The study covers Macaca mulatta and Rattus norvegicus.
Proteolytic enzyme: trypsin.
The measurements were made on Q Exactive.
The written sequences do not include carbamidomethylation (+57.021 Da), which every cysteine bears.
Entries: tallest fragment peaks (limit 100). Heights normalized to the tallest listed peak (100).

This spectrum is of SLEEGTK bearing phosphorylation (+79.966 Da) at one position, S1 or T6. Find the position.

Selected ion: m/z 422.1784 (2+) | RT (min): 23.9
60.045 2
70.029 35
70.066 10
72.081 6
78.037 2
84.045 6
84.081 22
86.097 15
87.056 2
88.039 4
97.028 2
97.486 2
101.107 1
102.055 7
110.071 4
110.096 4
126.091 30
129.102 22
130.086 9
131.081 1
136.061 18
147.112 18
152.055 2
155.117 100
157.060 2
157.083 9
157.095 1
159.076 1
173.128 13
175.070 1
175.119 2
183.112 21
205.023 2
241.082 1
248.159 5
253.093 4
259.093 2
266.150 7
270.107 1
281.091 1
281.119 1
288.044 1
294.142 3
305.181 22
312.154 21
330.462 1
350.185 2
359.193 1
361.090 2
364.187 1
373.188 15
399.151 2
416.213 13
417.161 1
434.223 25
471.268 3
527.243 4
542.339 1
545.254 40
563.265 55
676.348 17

S1 accounts for y3 at 305.181, y4 at 434.223 and y5 at 563.265, which T6 cannot do. The modification is placed on S1, which gives S[+79.9663]LEEGTK.

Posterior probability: 99%
Peak identities: 84.05 imm(E-18), 84.08 imm(K-17), 86.10 imm(L/I), 101.11 imm(K), 102.06 imm(E), 129.10 y1-18, 130.09 y1-17, 131.08 internal-GT-28, 147.11 y1, 159.08 internal-GT, 183.11 b2-98, 241.08 internal-EE-18, 248.16 y2, 253.09 a2, 259.09 internal-EE, 281.09 b2, 305.18 y3, 312.15 b3-98, 373.19 parent-98(2+), 416.21 y4-18, 417.16 internal-EEGT, 434.22 y4, 545.25 y5-18, 563.27 y5, 676.35 y6